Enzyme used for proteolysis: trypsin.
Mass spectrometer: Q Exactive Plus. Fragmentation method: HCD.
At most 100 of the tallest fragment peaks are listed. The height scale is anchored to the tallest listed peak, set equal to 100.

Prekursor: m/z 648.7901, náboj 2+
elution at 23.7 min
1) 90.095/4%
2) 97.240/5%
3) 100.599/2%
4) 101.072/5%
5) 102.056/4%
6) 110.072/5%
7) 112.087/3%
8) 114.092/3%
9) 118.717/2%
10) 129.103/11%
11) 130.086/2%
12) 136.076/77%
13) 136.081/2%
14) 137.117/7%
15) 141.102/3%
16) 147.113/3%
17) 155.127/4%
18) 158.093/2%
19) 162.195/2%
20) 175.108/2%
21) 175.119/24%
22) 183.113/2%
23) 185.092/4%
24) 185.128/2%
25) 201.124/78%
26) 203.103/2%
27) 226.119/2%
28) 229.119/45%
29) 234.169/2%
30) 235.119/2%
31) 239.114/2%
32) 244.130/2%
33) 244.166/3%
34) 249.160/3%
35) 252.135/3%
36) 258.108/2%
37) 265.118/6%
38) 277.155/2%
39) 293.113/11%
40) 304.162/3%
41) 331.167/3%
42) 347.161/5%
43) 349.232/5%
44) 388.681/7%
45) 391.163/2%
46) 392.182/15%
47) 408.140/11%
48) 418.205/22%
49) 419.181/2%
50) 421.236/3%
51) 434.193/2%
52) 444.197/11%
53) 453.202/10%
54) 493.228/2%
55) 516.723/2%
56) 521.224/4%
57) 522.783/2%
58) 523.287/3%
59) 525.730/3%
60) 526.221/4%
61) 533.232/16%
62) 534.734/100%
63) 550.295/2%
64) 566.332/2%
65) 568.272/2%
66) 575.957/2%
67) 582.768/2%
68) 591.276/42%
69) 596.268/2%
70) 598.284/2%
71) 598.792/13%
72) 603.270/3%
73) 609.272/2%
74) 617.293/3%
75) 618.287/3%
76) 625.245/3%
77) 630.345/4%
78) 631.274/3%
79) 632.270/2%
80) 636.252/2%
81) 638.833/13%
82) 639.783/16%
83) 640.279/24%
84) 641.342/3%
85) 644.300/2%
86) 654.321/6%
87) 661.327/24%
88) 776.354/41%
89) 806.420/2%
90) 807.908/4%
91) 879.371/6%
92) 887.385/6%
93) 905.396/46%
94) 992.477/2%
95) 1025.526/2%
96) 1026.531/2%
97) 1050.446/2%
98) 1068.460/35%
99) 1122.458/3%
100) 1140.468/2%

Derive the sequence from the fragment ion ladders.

The precursor has m/z 648.7901 and charge 2+, which gives a neutral mass of 1295.566 Da.

y-ion ladder, read starting at the C-terminus, from H2O plus a proton (19.018):
y1 175.119: +156.101 = R
y2 304.162: +129.043 = E
y3 418.205: +114.043 = N
y4 533.232: +115.027 = D
y5 661.327: +128.095 = K
y6 776.354: +115.027 = D
y7 905.396: +129.042 = E
y8 1068.460: +163.064 = Y
Last y ion to whole peptide (MH+): 228.11 = a gap that could be D + L/I, or E + V, or M + P

In the b series, reading runs from the N-terminus and begins at a proton (1.007):
b2 229.119: +228.112 = a gap that could be D + L/I, or E + V, or M + P
b3 392.182: +163.063 = Y
b4 521.224: +129.042 = E
b5 636.252: +115.028 = D
b7 879.371: +243.119 = a gap that could be D + K, or G + W, or R + S
b9 1122.458: +243.087 = a gap that could be D + Q, or E + N, or G + W
Step from the final b ion to the whole peptide (MH+ - H2O): 156.10 = R

These steps get as far as (228.112 Da)YEDKDNER, leaving the gaps open.

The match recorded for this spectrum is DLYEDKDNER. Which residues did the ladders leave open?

Gap 228.112 -> DL (228.111)
Peptide mass: 1295.563 Da (calculated).

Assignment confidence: near certain, 99%
Annotated peaks:
175.119	y1
304.162	y2
418.205	y3
533.232	y4
661.327	y5
331.167	y5++
776.354	y6
388.681	y6++
905.396	y7
453.202	y7++
1068.460	y8
534.734	y8++
591.276	y9++
229.119	b2
392.182	b3
521.224	b4
636.252	b5
879.371	b7
1122.458	b9
158.093	y1-NH3
644.300	y5-NH3
887.385	y7-H2O
444.197	y7-H2O++
1050.446	y8-H2O
525.730	y8-H2O++
526.221	y8-NH3++
582.768	y9-NH3++
201.124	a2
493.228	a4
639.783	p-H2O++
640.279	p-NH3++
244.130	internal DK
249.160	internal LY-CO
265.118	internal YE-CO
277.155	internal LY
293.113	internal YE
408.140	internal YED
102.056	imm(E)
112.087	imm(R-NH3)
136.076	imm(Y)